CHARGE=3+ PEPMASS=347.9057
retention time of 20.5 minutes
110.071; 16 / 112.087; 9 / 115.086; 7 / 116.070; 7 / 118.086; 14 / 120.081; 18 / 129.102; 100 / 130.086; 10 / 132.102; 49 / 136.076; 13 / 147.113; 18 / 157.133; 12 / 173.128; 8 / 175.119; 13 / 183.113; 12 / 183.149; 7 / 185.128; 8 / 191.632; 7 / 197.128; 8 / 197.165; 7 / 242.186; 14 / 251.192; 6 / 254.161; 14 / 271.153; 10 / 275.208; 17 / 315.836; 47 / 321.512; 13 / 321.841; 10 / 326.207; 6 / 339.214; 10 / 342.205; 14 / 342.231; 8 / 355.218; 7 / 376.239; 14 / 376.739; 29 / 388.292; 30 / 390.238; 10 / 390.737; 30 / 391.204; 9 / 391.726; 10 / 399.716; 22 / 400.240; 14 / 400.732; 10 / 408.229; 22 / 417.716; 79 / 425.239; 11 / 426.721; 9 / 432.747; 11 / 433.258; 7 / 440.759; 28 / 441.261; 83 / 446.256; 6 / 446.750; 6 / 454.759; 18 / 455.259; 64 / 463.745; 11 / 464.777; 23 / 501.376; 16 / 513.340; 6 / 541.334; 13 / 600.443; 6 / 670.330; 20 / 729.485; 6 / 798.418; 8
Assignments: 147.113 -> y1 | 275.208 -> y2 | 388.292 -> y3 | 501.376 -> y4 | 251.192 -> y4^2+ | 600.443 -> y5 | 729.485 -> y6 | 185.128 -> b2 | 541.334 -> b5 | 129.102 -> y1-H2O | 130.086 -> y1-NH3 | 425.239 -> b4-NH3 | 157.133 -> a2 | 513.340 -> a5 | 342.231 -> p-NH3^3+
Match: LAKEVLIKK (65%) / KLAEVILKK (25%)
More than one peptide fits the precursor and some of the fragments.
Measured neutral mass: 1040.695 Da

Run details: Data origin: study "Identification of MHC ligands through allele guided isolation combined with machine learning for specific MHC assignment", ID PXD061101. The biological material was derived from Homo sapiens. Recorded for this sample: strain: LP-1; material: cell line MHC class I immunopeptides; extract: 35% acetonitrile C18 elution. Measurement was carried out with no protease digestion. Spectra were recorded on Q Exactive using HCD fragmentation.